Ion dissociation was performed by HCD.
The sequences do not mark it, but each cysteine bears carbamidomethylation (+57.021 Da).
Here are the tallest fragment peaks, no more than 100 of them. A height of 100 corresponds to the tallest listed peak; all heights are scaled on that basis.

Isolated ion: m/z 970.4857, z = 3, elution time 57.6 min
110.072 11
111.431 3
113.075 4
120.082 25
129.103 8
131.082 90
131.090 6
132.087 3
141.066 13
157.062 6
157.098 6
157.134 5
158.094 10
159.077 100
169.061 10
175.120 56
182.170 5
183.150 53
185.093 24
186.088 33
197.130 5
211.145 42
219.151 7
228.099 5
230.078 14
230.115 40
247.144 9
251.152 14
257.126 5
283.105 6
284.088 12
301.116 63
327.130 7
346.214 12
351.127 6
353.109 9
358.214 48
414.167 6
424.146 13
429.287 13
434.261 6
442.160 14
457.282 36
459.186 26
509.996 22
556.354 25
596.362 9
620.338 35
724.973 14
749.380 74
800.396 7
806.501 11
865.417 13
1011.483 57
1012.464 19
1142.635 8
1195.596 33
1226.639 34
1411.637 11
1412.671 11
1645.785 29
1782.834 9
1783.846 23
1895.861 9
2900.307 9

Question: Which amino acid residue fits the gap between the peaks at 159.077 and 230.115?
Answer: Gap: 71.038 | Match: alanine (A) | Residue mass: 71.037

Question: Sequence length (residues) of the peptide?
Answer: It contains 25 residues.

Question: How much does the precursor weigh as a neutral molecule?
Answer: A neutral mass of 2908.435 Da follows from (m/z − 1.00728) × 3.

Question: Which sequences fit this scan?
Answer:
1) SAANDPIFVVLHSFTDAIFDEWMKR (confidence 99%)

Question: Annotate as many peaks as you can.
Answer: 159.077 -> b2 | 131.082 -> a2 | 749.380 -> y5 | 301.116 -> int. AND | 1011.483 -> y7 | 175.120 -> y1 | 183.150 -> int. PI-CO | 358.214 -> int. PIF | 211.145 -> int. PI | 230.115 -> b3 | 457.282 -> int. PIFV | 620.338 -> y4 | 186.088 -> int. AN | 1195.596 -> y9 | 1645.785 -> y13 | 459.186 -> b5 | 120.082 -> Imm-F | 556.354 -> int. PIFVV | 251.152 -> int. LH | 442.160 -> b5-NH3 | 230.078 -> int. ND | 141.066 -> b2-H2O | 346.214 -> int. FVV | 110.072 -> Imm-H | 158.094 -> y1-NH3 | 1782.834 -> y14 | 247.144 -> int. FV | 219.151 -> int. FV-CO | 327.130 -> b4-NH3 | 434.261 -> y3 | 257.126 -> int. AAN | 132.087 -> a2 13C